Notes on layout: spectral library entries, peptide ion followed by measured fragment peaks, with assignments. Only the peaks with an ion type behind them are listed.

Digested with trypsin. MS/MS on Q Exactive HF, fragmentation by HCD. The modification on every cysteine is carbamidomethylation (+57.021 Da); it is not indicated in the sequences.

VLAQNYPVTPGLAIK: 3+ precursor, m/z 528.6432
129.102: 18 <y1-H2O>;
130.086: 13 <y1-NH3>;
136.075: 100 <imm(Y)>;
143.117: 9 <GL-CO internal>;
147.112: 16 <y1>;
169.133: 16 <PV-CO internal>;
171.112: 12 <GL internal>;
183.113: 9 <VT-H2O internal>;
185.164: 31 <a2>;
197.128: 11 <PV internal>;
200.102: 12 <AQ internal>;
201.122: 16 <VT internal>;
213.159: 21 <b2>;
260.196: 9 <y2>;
268.164: 18 <PGL internal>;
298.174: 9 <PVT internal>;
299.698: 24 <y6++>;
314.144: 11 <AQN internal>;
331.232: 10 <y3>;
339.201: 33 <PGLA internal>;
452.284: 14 <PGLAI internal>;
526.296: 20 <b5>;
598.390: 63 <y6>;
689.358: 14 <b6>;
699.436: 29 <y7>;
895.554: 22 <y9>
Certainty: 99%

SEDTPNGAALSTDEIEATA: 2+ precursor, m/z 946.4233
173.092: 66 <y2-H2O>;
189.087: 34 <a2>;
191.102: 100 <y2>;
201.087: 20 <EA internal>;
212.102: 22 <PN internal>;
217.081: 70 <b2>;
243.134: 26 <EI internal>;
244.128: 26 <y3-H2O>;
245.076: 20 <ED internal>;
262.139: 15 <y3>;
314.170: 15 <IEA internal>;
332.108: 44 <b3>;
340.161: 22 <PNGA internal>;
346.124: 21 <EDT internal>;
373.171: 15 <y4-H2O>;
411.197: 24 <PNGAA internal>;
415.145: 24 <b4-H2O>;
433.155: 84 <b4>;
524.281: 24 <PNGAAL internal>;
754.300: 23 <b8-H2O>;
772.309: 40 <b8>;
825.339: 24 <b9-H2O>;
843.345: 37 <b9>;
938.417: 24 <b10-H2O>;
956.430: 63 <b10>;
1370.571: 16 <b14-H2O>;
1388.576: 50 <b14>
Certainty: 99%

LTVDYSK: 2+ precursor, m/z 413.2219
129.102: 30 <y1-H2O>;
130.086: 17 <y1-NH3>;
136.076: 37 <imm(Y)>;
147.113: 32 <y1>;
173.128: 27 <TV-CO internal>;
183.113: 11 <TV-H2O internal>;
187.144: 86 <a2>;
197.128: 18 <b2-H2O>;
201.123: 13 <TV internal>;
215.102: 9 <VD internal>;
215.139: 28 <b2>;
216.134: 20 <y2-H2O>;
234.145: 76 <y2>;
251.102: 20 <YS internal>;
316.150: 35 <TVD internal>;
378.166: 7 <VDY internal>;
379.198: 7 <y3-H2O>;
397.208: 81 <y3>;
512.235: 73 <y4>;
593.292: 7 <y5-H2O>;
611.303: 92 <y5>;
694.340: 8 <y6-H2O>;
712.351: 100 <y6>
Certainty: 99%

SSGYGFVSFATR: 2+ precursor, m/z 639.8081
120.080: 18 <imm(F)>;
136.075: 65 <imm(Y)>;
147.076: 13 <a2>;
157.060: 13 <b2-H2O>;
175.071: 9 <b2>;
175.118: 16 <y1>;
193.096: 31 <GY-CO internal>;
214.081: 33 <b3-H2O>;
221.091: 6 <GY internal>;
232.092: 6 <b3>;
276.165: 5 <y2>;
278.112: 7 <GYG internal>;
347.202: 7 <y3>;
494.270: 8 <y4>;
581.302: 51 <y5>;
680.370: 49 <y6>;
827.437: 23 <y7>;
884.458: 100 <y8>;
1047.525: 13 <y9>;
1104.542: 21 <y10>
Certainty: 99%